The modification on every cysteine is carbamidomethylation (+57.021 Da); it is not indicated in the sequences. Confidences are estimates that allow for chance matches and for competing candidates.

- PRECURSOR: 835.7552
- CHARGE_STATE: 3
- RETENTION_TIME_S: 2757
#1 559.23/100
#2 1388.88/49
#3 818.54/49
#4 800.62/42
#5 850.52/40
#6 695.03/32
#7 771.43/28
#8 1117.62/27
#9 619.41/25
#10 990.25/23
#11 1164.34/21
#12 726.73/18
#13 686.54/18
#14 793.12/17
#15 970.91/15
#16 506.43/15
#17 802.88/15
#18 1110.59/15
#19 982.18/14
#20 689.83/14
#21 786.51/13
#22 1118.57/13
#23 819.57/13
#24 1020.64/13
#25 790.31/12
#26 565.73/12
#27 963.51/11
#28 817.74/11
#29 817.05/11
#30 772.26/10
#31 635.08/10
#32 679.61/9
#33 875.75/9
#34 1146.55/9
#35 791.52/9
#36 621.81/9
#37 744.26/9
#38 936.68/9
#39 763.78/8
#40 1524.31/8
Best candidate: LKVWPGSETDFQPGLGGGGGAGYVR
Reliability: probable
Elemental formula: C113H169N31O34; Precursor mass error: -0.4 ppm; Share of listed intensity explained: 41%; Bonds covered: 6 of 24; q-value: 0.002; Observed mass: 2504.244 Da; Order not shown by the fragments: L1-W4, P5-Q12, A21-R25
Assigned peaks: 559.23 is y13++ | 695.03 is b12++ | 850.52 is y10 | 963.51 is y11 | 970.91 is b20++ | 990.25 is y21++ | 1020.64 is y12 | 1117.62 is y13 | 1118.57 is y13 iso1 | 1388.88 is b12

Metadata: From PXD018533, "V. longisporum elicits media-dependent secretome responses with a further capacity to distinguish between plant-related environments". Material from Verticillium longisporum was analysed. The sample: strain: Vl43; material: culture supernatant (exoproteome); medium: simulated xylem medium; time: 4 days in test medium after 4 days pre-culture. Protease for the digest: trypsin. Fragmentation by CID; spectra measured on LTQ Orbitrap Velos. Fragment m/z values are accurate only to about 0.5.